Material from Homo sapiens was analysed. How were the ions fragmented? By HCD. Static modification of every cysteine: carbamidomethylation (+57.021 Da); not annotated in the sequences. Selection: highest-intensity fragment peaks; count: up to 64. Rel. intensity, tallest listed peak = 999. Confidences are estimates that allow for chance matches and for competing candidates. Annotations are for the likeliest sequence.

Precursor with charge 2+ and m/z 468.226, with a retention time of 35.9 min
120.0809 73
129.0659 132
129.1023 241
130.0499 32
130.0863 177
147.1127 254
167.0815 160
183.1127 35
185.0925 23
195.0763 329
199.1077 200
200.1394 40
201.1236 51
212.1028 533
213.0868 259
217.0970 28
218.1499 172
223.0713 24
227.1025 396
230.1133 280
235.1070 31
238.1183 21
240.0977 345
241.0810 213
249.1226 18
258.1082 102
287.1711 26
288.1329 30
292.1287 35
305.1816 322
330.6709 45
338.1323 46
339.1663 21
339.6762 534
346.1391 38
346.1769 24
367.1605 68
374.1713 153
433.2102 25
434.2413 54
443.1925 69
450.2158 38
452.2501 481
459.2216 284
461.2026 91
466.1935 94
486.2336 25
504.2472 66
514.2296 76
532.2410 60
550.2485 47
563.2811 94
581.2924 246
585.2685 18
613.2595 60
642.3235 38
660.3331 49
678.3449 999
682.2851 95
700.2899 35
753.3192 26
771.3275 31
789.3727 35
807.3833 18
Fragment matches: 120.0809 -> imm F | 129.1023 -> y1-H2O | 130.0863 -> y1-NH3 | 147.1127 -> y1 | 199.1077 -> EP-CO internal | 200.1394 -> y2-H2O | 201.1236 -> y2-NH3 | 217.0970 -> FS-H2O internal | 218.1499 -> y2 | 227.1025 -> EP internal | 230.1133 -> a2 | 235.1070 -> FS internal | 240.0977 -> b2-H2O | 241.0810 -> b2-NH3 | 258.1082 -> b2 | 287.1711 -> y3-H2O | 305.1816 -> y3 | 330.6709 -> y6-H2O 2+ | 338.1323 -> b3-NH3 | 339.6762 -> y6 2+ | 374.1713 -> PEF internal | 434.2413 -> y4-H2O | 452.2501 -> y4 | 459.2216 -> prec-H2O 2+ | 461.2026 -> PEFS internal | 466.1935 -> b4-H2O | 532.2410 -> PEFSA internal | 563.2811 -> y5-H2O | 581.2924 -> y5 | 613.2595 -> b5-H2O | 660.3331 -> y6-H2O | 678.3449 -> y6 | 700.2899 -> b6-H2O | 771.3275 -> b7-H2O | 789.3727 -> y7-H2O | 807.3833 -> y7
Best match: QEPEFSAK
Match confidence: 0.99
Molecular formula: C41H62N10O15 | Protein match: Histamine N-methyltransferase (HNMT, P50135) | Position in protein: 267-274 | Taxon: Homo sapiens | Measured neutral mass: 934.437 Da